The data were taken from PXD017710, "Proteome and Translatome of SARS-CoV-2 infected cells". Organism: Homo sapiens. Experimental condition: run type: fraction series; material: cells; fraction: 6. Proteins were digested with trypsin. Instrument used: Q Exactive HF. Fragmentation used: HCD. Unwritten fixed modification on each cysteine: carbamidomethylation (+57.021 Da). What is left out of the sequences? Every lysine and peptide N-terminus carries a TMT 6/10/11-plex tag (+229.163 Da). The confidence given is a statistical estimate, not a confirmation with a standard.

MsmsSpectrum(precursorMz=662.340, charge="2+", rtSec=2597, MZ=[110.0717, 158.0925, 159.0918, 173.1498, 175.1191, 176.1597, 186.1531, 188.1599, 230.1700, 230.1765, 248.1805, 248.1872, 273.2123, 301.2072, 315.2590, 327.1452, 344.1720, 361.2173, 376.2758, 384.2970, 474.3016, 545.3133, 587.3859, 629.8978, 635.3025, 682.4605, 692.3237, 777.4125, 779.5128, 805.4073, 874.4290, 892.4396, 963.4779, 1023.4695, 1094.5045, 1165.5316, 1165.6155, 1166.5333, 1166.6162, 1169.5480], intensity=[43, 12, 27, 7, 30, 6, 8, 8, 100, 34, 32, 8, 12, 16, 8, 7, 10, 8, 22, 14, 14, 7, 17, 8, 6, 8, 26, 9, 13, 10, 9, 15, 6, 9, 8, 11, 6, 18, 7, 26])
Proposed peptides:
* ASSCGLSAWR | confident, 99%
Molecular formula: C53[13C]4H91N16[15N]O17S
Cleavages seen: 7 of 9
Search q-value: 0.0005
Taxon: Homo sapiens
Precursor neutral mass: 1322.665 Da
Peaks accounted for: {"y1": 175.1191, "y9": 1023.4695, "b1": 301.2072, "b4": 635.3025, "b5": 692.3237, "b6": 805.4073, "b7": 892.4396, "b8": 963.4779, "y1-NH3": 158.0925, "y2-NH3": 344.1720, "b7-H2O": 874.4290, "a1": 273.2123, "a6": 777.4125, "Imm-W": 159.0918, "tag ion": 230.1700}